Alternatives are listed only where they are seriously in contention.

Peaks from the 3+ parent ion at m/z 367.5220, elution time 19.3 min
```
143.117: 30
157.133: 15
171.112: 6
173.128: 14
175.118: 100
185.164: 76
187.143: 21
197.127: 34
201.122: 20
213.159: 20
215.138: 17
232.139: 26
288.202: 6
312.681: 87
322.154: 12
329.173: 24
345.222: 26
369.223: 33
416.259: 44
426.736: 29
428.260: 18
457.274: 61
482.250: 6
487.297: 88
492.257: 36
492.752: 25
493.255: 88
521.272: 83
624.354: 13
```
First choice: M(+15.99)TDIHAAIGR (0.99)
Molecular formula: C45H77N15O15S
Intensity explained: 46%
Backbone bonds with an ion: 8 of 9
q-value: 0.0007
Observed mass: 1099.544 Da
Order not shown by the fragments: M1-T2
Peak identities: 143.117 -> int(IG-CO); 171.112 -> int(IG); 175.118 -> y1; 232.139 -> y2; 312.681 -> y6(2+); 345.222 -> y3; 369.223 -> y7(2+); 416.259 -> y4; 426.736 -> y8(2+); 487.297 -> y5; 624.354 -> y6

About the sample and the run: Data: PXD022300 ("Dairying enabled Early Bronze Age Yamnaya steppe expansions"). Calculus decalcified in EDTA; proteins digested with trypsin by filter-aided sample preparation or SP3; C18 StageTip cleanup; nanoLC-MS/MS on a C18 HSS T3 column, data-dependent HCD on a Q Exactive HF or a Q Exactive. Experimental condition: organism: Homo sapiens; material: dental calculus (ancient). Proteolytic enzyme: trypsin. MS used: Q Exactive HF.